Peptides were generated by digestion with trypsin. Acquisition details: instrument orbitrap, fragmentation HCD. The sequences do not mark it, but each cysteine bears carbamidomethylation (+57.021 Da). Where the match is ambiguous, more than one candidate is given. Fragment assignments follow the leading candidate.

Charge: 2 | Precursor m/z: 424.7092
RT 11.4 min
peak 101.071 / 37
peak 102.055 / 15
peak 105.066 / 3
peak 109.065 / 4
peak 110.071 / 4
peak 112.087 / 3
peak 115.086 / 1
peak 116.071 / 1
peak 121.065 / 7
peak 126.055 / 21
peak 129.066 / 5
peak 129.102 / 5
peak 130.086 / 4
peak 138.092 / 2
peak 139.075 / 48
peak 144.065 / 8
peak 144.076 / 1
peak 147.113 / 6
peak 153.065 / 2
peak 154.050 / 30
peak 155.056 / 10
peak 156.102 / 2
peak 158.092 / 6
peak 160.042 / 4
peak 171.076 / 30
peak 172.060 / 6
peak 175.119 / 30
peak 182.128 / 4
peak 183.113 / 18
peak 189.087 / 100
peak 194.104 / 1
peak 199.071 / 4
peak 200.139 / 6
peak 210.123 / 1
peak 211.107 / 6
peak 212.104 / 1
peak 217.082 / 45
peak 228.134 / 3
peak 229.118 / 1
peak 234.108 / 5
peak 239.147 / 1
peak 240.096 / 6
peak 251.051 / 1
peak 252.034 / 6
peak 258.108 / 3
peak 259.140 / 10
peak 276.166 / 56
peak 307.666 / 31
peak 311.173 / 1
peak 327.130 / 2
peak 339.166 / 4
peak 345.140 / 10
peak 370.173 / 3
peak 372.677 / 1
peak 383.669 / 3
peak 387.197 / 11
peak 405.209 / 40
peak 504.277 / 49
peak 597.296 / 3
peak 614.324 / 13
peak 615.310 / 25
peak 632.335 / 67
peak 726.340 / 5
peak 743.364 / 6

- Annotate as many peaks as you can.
  imm Q	101.071
imm E	102.055
imm R-NH3	112.087
y_1-NH3	158.092
y_1	175.119
a_2	189.087
b_2-H2O	199.071
internal-QV-CO	200.139
internal-VE-H2O	211.107
b_2	217.082
internal-QV	228.134
internal-VE	229.118
internal-EQ-H2O	240.096
internal-EQ	258.108
y_2-NH3	259.140
y_2	276.166
y_5-H2O(2+)	307.666
b_3-H2O	327.130
b_3	345.140
y_6-NH3(2+)	372.677
y_3-H2O	387.197
y_3	405.209
y_4	504.277
y_5-H2O	614.324
y_5-NH3	615.310
y_5	632.335
y_6-H2O	743.364

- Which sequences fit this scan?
  SEQVETR (95%)